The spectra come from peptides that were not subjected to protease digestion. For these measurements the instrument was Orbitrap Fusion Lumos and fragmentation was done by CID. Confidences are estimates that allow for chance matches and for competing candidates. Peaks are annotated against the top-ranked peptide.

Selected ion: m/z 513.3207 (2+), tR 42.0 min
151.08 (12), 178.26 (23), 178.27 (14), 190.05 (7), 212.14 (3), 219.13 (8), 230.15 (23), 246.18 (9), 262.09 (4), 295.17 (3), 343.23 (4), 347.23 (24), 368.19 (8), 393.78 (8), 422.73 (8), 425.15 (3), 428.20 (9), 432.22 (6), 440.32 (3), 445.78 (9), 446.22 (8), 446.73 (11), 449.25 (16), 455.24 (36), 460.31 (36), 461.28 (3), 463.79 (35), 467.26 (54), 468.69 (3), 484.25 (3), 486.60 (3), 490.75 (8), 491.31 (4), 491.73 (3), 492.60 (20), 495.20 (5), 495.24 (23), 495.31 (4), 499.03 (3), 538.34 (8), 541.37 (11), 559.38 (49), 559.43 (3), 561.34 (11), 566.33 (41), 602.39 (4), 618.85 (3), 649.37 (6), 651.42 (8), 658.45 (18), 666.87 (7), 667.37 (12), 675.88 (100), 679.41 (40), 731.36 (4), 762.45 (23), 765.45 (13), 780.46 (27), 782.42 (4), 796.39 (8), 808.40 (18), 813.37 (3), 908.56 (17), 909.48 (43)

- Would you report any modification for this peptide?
  Yes, modified as follows: cyclisation to pyroglutamate on the N-terminus.

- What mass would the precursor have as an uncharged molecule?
  1024.627 Da = 2 × (m/z − 1.00728).

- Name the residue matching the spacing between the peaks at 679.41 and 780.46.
  Difference 101.05, in line with threonine (T) (residue mass 101.05).

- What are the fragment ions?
  y_2 +KV 246.18
y_3 +T 347.23
y_4 +I 460.31
y_5 +V 559.38
y_6 +V 658.45
y_7++ +K 393.78
b_3 +[Gln->pyro-Glu]-QQK 368.19
b_4 +V 467.26
b_5 +V 566.33
b_6 +I 679.41
b_7 +T 780.46
b_8 +K 908.56
y_5-H2O 541.37
b_4-H2O 449.25
b_7-H2O 762.45
b_8-H2O++ 445.78
a_5 538.34
a_6 651.42
int(TK-H2O) 212.14
int(TK) 230.15
int(ITK) 343.23
int(KVVI) 440.32

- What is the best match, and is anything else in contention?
  [Gln->pyro-Glu]-QQKVVITKV - almost certain, 99%
Likely also present: NM[Oxidation]YGKVVTV (2+), giving y_2 219.13, b_2 262.09, b_3 425.15, y_6 602.39, y_7 765.45, b_7 808.40